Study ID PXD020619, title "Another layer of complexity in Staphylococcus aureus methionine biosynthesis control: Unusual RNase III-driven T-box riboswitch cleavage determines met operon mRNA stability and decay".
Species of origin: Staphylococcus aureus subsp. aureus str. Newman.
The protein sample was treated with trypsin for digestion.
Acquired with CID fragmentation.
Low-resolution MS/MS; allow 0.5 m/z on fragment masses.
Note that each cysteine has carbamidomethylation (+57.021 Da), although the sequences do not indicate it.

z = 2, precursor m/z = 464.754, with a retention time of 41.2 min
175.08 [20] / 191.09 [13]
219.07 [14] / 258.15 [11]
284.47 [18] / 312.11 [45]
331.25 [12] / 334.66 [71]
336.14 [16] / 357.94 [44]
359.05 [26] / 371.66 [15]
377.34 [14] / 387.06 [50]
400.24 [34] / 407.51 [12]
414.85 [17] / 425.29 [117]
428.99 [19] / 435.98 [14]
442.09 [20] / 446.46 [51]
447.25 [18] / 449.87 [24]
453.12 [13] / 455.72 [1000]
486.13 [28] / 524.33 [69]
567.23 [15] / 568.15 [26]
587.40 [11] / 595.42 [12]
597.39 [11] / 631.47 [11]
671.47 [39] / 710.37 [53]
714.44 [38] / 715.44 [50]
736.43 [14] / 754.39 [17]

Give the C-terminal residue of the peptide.
R = arginine.

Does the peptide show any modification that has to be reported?
None to report.

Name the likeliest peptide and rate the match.
EGAFVIHR, probability 0.99

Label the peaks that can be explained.
y2 312.11, b4-H2O 387.06, y7++ 400.24, y3 425.29, prec-H2O++ 455.72, b5-H2O 486.13, y4 524.33, y5 671.47

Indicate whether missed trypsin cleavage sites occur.
Missed cleavages: none.

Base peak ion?
The peak at m/z 455.72 is the ion prec-H2O++, which here means the whole peptide after loss of water.

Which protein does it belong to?
Acetyltransferase, GNAT family protein (NWMN_1331, A0A0H3KGF0), residues 84 to 91.

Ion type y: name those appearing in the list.
y2, y3, y4, y5 and y7.